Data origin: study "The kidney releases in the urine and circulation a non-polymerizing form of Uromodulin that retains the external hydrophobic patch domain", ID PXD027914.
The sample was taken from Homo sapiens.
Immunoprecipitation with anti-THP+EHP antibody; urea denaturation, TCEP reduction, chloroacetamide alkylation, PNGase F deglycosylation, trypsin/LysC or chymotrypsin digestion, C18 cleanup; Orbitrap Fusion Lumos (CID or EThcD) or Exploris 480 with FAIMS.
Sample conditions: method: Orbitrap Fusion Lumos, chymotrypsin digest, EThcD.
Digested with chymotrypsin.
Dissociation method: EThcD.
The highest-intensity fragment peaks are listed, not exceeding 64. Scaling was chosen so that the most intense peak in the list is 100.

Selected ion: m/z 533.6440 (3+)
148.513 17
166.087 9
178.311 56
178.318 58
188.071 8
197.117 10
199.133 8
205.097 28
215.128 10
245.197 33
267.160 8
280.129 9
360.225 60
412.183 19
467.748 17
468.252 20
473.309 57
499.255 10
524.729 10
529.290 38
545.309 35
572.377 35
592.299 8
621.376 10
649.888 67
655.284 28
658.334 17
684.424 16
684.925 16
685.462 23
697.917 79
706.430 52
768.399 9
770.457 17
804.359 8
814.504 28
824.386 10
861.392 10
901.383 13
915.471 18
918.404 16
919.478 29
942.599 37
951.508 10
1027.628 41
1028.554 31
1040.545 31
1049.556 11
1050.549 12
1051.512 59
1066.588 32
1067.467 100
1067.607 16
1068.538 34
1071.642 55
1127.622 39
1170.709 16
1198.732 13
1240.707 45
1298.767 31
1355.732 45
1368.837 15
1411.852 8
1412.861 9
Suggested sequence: KVDLVLEKEVAGLW
Confidence in the match: confident, 99%
Next best: none in contention
Mods: none
Peak labels: 205.097 [y_1], 245.197 [c_2], 360.225 [c_3], 473.309 [c_4], 529.290 [z_5], 545.309 [y_5], 572.377 [c_5], 621.376 [c_11++], 649.888 [c_12++], 658.334 [z_6], 685.462 [c_6], 697.917 [b_13++], 706.430 [c_13++], 814.504 [c_7], 915.471 [z_8], 942.599 [c_8], 1028.554 [z_9], 1071.642 [c_9], 1127.622 [z_10], 1170.709 [c_10], 1240.707 [z_11], 1298.767 [c_12], 1355.732 [z_12], 1411.852 [c_13], 1412.861 [c_13 isotope]